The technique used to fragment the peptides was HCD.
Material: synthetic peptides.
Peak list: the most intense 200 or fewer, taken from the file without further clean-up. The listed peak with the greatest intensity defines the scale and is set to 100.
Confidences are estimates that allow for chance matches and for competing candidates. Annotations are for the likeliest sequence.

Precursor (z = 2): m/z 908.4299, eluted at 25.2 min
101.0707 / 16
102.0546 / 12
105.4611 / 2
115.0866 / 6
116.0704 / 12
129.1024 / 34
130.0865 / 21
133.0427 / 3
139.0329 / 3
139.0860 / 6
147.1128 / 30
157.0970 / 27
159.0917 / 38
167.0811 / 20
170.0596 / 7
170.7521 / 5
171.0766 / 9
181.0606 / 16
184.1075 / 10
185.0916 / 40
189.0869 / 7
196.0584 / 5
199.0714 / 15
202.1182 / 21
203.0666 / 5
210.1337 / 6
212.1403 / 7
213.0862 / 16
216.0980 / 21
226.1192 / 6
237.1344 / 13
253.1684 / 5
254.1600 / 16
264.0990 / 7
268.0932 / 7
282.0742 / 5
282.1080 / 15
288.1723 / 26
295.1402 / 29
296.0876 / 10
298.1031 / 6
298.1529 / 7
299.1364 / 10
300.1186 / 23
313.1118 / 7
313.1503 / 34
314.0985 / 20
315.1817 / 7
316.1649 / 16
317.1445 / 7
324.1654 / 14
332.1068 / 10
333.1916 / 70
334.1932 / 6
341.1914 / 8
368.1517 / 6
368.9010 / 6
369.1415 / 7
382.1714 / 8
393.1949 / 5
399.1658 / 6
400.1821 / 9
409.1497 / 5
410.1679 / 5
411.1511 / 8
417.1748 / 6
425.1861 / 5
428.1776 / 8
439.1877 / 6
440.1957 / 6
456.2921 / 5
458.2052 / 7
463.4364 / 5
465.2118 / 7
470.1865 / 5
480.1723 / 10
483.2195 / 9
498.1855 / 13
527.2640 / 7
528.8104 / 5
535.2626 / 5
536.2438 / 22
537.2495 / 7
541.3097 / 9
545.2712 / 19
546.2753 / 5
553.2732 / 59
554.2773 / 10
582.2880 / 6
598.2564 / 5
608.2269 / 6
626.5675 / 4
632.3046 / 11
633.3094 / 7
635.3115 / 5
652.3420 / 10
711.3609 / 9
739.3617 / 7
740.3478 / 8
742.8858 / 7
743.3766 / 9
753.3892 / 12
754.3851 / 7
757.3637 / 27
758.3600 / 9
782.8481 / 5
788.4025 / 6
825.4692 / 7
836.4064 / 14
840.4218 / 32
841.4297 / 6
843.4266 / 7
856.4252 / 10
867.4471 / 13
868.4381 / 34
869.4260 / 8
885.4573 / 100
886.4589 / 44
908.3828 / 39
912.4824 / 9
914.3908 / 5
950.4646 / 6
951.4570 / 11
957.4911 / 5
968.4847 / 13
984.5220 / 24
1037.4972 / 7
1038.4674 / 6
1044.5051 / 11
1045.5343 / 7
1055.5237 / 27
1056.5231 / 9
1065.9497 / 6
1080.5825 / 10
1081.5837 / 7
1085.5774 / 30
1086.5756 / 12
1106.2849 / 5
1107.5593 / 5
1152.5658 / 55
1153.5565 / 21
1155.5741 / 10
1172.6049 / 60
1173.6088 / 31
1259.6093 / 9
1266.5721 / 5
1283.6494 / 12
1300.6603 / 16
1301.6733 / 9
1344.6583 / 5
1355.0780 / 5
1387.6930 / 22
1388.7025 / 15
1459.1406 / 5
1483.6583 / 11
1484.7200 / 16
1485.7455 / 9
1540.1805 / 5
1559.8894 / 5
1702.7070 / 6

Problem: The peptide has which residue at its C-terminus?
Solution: Lysine [K].

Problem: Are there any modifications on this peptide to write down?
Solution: The answer is no.

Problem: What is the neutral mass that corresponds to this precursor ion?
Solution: 1814.845 Da = 2 × (m/z − 1.00728).

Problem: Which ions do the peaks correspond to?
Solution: 101.0707 (immonium Q); 102.0546 (a1); 129.1024 (y1-H2O); 130.0865 (y1-NH3); 147.1128 (y1); 159.0917 (immonium W); 189.0869 (a2); 199.0714 (b2-H2O); 282.1080 (internal-SDP-H2O); 295.1402 (internal-PSQ-H2O); 299.1364 (internal-QST-H2O); 300.1186 (internal-SDP); 313.1503 (internal-PSQ); 314.0985 (b3-H2O); 315.1817 (y2-H2O); 316.1649 (y2-NH3); 317.1445 (internal-QST); 332.1068 (b3); 333.1916 (y2); 334.1932 (y2 isotope); 341.1914 (internal-PRS); 399.1658 (internal-PDW); 400.1821 (internal-PSQS); 411.1511 (b4-H2O); 428.1776 (internal-DPSQ); 498.1855 (b5-H2O); 527.2640 (y4-H2O); 545.2712 (y4); 546.2753 (y4 isotope); 553.2732 (internal-PRSPD); 554.2773 (internal-PRSPD isotope); 632.3046 (y5); 633.3094 (y5 isotope); 742.8858 (y13^2+); 788.4025 (y6); 867.4471 (y7-H2O); 868.4381 (y7-NH3); 885.4573 (y7); 886.4589 (y7 isotope); 984.5220 (y8); 1085.5774 (y9); 1086.5756 (y9 isotope); 1155.5741 (y10-NH3); 1172.6049 (y10); 1173.6088 (y10 isotope); 1283.6494 (y11-NH3); 1300.6603 (y11); 1301.6733 (y11 isotope); 1387.6930 (y12); 1388.7025 (y12 isotope); 1483.6583 (b14)

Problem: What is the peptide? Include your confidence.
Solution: ESDPSQSTVPRSPDWK
Certainty: 99%
Alternative assignments: n/a

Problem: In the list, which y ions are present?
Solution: y1, y2, y4, y5, y6, y7, y8, y9, y10, y11, y12 and y13.

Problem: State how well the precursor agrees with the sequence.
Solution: That is an error of +1.0 ppm, since the calculated m/z is 908.4290.

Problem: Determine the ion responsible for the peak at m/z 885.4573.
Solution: m/z 885.4573 corresponds to y7, i.e. the last 7 residues (PRSPDWK), charge 1+.

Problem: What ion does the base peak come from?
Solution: It is y7 at m/z 885.4573: the last 7 residues (PRSPDWK), charge 1+.